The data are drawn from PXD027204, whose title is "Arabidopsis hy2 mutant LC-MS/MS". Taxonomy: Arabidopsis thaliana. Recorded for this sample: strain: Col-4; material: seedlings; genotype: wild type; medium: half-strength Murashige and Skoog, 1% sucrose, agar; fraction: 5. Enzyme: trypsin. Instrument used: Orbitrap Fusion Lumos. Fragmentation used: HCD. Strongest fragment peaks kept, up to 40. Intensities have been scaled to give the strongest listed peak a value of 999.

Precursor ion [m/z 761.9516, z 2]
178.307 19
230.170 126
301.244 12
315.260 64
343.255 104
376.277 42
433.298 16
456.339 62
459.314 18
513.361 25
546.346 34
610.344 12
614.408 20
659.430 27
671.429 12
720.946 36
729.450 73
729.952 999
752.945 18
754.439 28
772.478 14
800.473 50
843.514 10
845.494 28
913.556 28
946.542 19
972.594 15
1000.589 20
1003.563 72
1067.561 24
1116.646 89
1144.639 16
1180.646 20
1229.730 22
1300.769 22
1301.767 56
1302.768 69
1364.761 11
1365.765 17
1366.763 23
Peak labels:
  230.170 tag ion
  315.260 a1+
  343.255 b1+
  376.277 y1+
  456.339 b2+
  459.314 y2-CH4SO+
  513.361 b3+
  546.346 y3-CH4SO+
  610.344 y3+
  614.408 b4+
  659.430 y4-CH4SO+
  671.429 b5+
  729.952 p-CH4SO++
  752.945 p-H2O++
  772.478 a6+
  800.473 b6+
  845.494 y6-CH4SO+
  913.556 b7+
  946.542 y7-CH4SO+
  972.594 a8+
  1000.589 b8+
  1003.563 y8-CH4SO+
  1067.561 y8+
  1116.646 y9-CH4SO+
  1180.646 y9+
Proposed peptides:
#1 [TMT6plex]-ILGTGELSM[Oxidation]K[TMT6plex] (99%)
Modified residues: a TMT 6/10/11-plex tag on the N-terminus, oxidation on M9 and a TMT 6/10/11-plex tag on K10 | Monoisotopic mass: 1521.8842 Da | Error: +2.9 ppm | Matched intensity: 82% | Backbone bonds with an ion: 9 of 9 | Source protein: Large ribosomal subunit protein uL15c (RPL15, P25873) | Residues the ladder does not order: none